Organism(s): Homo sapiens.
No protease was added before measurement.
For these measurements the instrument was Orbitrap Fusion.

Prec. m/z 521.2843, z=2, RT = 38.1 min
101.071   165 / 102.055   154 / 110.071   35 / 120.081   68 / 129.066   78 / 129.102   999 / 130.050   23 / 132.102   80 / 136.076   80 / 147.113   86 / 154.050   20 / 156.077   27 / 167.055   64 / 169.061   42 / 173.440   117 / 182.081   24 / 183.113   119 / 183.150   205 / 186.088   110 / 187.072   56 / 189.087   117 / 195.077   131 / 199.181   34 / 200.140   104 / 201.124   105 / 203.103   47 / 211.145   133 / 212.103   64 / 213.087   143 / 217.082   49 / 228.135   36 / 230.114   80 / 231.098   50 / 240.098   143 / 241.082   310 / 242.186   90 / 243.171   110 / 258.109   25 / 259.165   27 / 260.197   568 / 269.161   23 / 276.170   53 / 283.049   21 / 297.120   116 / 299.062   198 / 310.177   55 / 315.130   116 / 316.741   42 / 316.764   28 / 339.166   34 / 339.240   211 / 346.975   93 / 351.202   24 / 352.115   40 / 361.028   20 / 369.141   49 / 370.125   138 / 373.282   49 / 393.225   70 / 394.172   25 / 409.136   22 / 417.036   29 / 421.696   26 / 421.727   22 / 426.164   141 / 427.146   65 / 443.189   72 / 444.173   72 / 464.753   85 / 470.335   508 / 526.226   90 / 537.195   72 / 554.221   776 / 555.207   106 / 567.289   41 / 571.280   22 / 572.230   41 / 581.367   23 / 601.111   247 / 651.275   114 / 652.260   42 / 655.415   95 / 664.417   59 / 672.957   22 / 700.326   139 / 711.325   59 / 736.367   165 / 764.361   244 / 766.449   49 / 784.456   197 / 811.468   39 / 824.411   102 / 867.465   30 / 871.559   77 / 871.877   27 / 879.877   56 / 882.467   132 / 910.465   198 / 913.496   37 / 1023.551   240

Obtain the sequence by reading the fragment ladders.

The precursor, m/z 521.2843 with charge state 2+, has neutral mass 1040.554 Da.

y-ion series, C-terminus onward, starting at 19.018 (water plus a proton):
y1 132.102: +113.084 = L/I
y2 260.197: +128.095 = K
y3 373.282: +113.085 = L/I
y4 470.335: +97.053 = P
y6 655.415: +185.080 = a mass that would fit A + N, or G + Q
y7 784.456: +129.041 = E
y8 913.496: +129.040 = E
Intact peptide (MH+) less the final y ion: 128.07 = Q

Here is the b series, read from the N-terminus and starting from a proton (1.007):
b2 258.109: +257.102 = a mass that would fit A + W, or E + Q
b 444.173: +186.064 = a mass that would fit W, or A + D, or E + G
b 572.230: +128.057 = Q
b 910.465: +338.235 = an open gap
Delta mass, final b ion to full peptide (MH+ minus water): 113.09 = L/I

b 444.173 plus y 655.415 differs from the neutral mass plus two protons by 57.02 = G

matched_peptide = QEEGQPLKL; calculated_mass = 1040.550 Da. The ladders do not distinguish L from I.

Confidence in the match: near certain, 99%
Matched peaks: 101.071 = a1+ | 102.055 = E immonium | 132.102 = y1+ | 169.061 = int. EG-H2O | 183.150 = int. PL-CO | 186.088 = int. GQ | 187.072 = int. EG | 211.145 = int. PL | 230.114 = a2+ | 240.098 = b2-H2O+ | 241.082 = b2-NH3+ | 242.186 = y2-H2O+ | 243.171 = y2-NH3+ | 258.109 = b2+ | 260.197 = y2+ | 297.120 = int. EGQ-H2O | 315.130 = int. EGQ | 339.240 = int. PLK | 369.141 = b3-H2O+ | 370.125 = b3-NH3+ | 373.282 = y3+ | 426.164 = b4-H2O+ | 427.146 = b4-NH3+ | 444.173 = b4+ | 470.335 = y4+ | 554.221 = b5-H2O+ | 555.207 = b5-NH3+ | 572.230 = b5+ | 581.367 = y5-NH3+ | 651.275 = b6-H2O+ | 652.260 = b6-NH3+ | 655.415 = y6+ | 764.361 = b7-H2O+ | 766.449 = y7-H2O+ | 784.456 = y7+ | 882.467 = a8+ | 910.465 = b8+ | 913.496 = y8+